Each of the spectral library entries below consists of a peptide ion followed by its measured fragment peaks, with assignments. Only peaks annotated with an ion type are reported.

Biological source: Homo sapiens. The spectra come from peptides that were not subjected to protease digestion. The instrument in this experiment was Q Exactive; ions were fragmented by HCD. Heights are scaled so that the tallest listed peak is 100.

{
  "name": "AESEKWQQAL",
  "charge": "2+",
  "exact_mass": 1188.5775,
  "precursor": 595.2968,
  "msms": [
  {"mz": 84.0449, "i": 10, "label": "E-H2O immonium"},
  {"mz": 84.0813, "i": 16, "label": "K-NH3 immonium"},
  {"mz": 86.0970, "i": 100, "label": "L/I immonium"},
  {"mz": 101.0713, "i": 16, "label": "Q immonium"},
  {"mz": 102.0553, "i": 14, "label": "E immonium"},
  {"mz": 132.1021, "i": 47, "label": "y1+"},
  {"mz": 159.0916, "i": 7, "label": "W immonium"},
  {"mz": 173.0922, "i": 58, "label": "a2+"},
  {"mz": 201.0870, "i": 60, "label": "b2+"},
  {"mz": 203.1392, "i": 29, "label": "y2+"},
  {"mz": 217.0815, "i": 6, "label": "ES internal"},
  {"mz": 288.1187, "i": 5, "label": "b3+"},
  {"mz": 313.1875, "i": 7, "label": "y3-H2O+"},
  {"mz": 399.1497, "i": 5, "label": "b4-H2O+"},
  {"mz": 485.2277, "i": 6, "label": "b8-H2O++"},
  {"mz": 485.7207, "i": 5, "label": "b8-NH3++"},
  {"mz": 494.2301, "i": 9, "label": "b8++"},
  {"mz": 731.3335, "i": 5, "label": "b6+"},
  {"mz": 773.4271, "i": 4, "label": "y6+"},
  {"mz": 841.3784, "i": 4, "label": "b7-H2O+"},
  {"mz": 859.3958, "i": 20, "label": "b7+"},
  {"mz": 972.4753, "i": 9, "label": "y8-NH3+"},
  {"mz": 987.4602, "i": 12, "label": "b8+"},
  {"mz": 989.5089, "i": 22, "label": "y8+"}
]
}
Probability: 0.99

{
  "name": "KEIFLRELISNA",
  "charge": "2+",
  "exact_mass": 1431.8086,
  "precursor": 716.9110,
  "msms": [
  {"mz": 102.0555, "i": 30, "label": "E immonium"},
  {"mz": 120.0810, "i": 100, "label": "F immonium"},
  {"mz": 187.0717, "i": 31, "label": "y2-NH3+"},
  {"mz": 204.0981, "i": 32, "label": "y2+"},
  {"mz": 240.1345, "i": 48, "label": "b2-H2O+"},
  {"mz": 258.1447, "i": 19, "label": "b2+"},
  {"mz": 274.1027, "i": 24, "label": "y3-NH3+"},
  {"mz": 291.1298, "i": 38, "label": "y3+"},
  {"mz": 371.2301, "i": 27, "label": "b3+"},
  {"mz": 515.3065, "i": 36, "label": "b8++"},
  {"mz": 571.8502, "i": 39, "label": "b9++"},
  {"mz": 615.3683, "i": 23, "label": "b10++"},
  {"mz": 672.3905, "i": 22, "label": "b11++"},
  {"mz": 707.9156, "i": 18, "label": "p-H2O++"},
  {"mz": 708.4026, "i": 59, "label": "p-NH3++"},
  {"mz": 915.5289, "i": 23, "label": "y8+"},
  {"mz": 916.5236, "i": 24, "label": "b7+"},
  {"mz": 1029.6127, "i": 35, "label": "b8+"},
  {"mz": 1062.5959, "i": 45, "label": "y9+"},
  {"mz": 1142.6958, "i": 69, "label": "b9+"},
  {"mz": 1175.6826, "i": 60, "label": "y10+"},
  {"mz": 1229.7389, "i": 21, "label": "b10+"},
  {"mz": 1304.7224, "i": 48, "label": "y11+"}
]
}
Probability: 0.99